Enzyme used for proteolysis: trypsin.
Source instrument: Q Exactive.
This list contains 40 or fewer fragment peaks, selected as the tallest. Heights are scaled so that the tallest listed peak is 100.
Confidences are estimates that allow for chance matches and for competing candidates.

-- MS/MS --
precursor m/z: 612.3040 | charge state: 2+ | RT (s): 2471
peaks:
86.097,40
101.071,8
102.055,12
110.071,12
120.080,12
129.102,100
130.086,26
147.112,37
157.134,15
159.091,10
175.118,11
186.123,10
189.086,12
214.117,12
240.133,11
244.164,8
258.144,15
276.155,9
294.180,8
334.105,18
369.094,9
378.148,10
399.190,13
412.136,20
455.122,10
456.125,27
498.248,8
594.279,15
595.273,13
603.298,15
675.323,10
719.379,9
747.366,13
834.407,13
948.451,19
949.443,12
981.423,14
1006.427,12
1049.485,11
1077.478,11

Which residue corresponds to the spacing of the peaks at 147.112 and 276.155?
Observed difference: 129.043. Matching residue: glutamate (E). Residue mass: 129.043.

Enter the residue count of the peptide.
10 residues in total.

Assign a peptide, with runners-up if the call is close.
IDRTNFSNEK
Assignment confidence: 99%

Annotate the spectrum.
86.097 imm. L/I | 102.055 imm. E | 120.080 imm. F | 129.102 y1-H2O | 130.086 y1-NH3 | 147.112 y1 | 258.144 y2-H2O | 276.155 y2 | 498.248 y8 2+ | 603.298 prec-H2O 2+ | 834.407 b7 | 948.451 b8

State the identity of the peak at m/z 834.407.
m/z 834.407 corresponds to b7, i.e. the first 7 residues (IDRTNFS), charge 1+.

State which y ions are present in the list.
y1, y2 and y8.

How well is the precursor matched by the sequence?
The calculated m/z comes out at 612.3044, for an error of -0.6 ppm.

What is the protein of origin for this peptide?
Acylphosphatase (ACYP2, A0A1D5RJS7, Macaca mulatta), residues 104 to 113.